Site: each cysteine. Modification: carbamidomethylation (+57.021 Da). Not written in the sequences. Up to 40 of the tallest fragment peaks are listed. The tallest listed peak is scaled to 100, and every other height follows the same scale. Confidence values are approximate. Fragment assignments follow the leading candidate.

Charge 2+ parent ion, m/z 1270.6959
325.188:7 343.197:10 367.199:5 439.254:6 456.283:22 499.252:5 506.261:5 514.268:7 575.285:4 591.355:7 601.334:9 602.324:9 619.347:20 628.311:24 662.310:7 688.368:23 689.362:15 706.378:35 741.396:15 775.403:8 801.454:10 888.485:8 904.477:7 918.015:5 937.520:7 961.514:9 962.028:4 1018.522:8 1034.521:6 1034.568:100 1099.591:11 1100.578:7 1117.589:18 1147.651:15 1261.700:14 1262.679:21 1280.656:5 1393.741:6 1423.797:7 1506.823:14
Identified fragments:
1034.568,y9
706.378,b6
628.311,y5
688.368,b6-18
456.283,b4
619.347,b5
1117.589,b11
1147.651,y10
741.396,y6
1506.823,b14
1261.700,precursor-18(2+)
1099.591,y20(2+)
343.197,b3
602.324,b5-17
601.334,b5-18
1018.522,b10
1423.797,y12
937.520,y8
514.268,y4
591.355,a5
325.188,b3-18
904.477,b8
1393.741,b13
439.254,b4-17
367.199,y3
918.015,y17(2+)
1280.656,b12
575.285,internal PTGGVY
Plausible peptides: {"QTIIYSPTGGVYILPPVINFYGK": 0.50, "QTIIYSPTGGVYIIPPVINFYGK": 0.50}
Neutral mass: 2539.377 Da

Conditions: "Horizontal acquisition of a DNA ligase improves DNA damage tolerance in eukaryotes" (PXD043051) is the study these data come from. Source species: Adineta vaga. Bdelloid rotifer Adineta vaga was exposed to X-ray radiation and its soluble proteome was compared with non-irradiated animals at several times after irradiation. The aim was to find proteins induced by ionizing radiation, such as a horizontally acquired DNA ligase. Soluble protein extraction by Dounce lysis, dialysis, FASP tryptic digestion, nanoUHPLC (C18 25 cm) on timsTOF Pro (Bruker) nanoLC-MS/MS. Recorded for this sample: material: whole animal soluble protein extract. Protein digestion was performed with trypsin. Acquisition instrument: timsTOF Pro.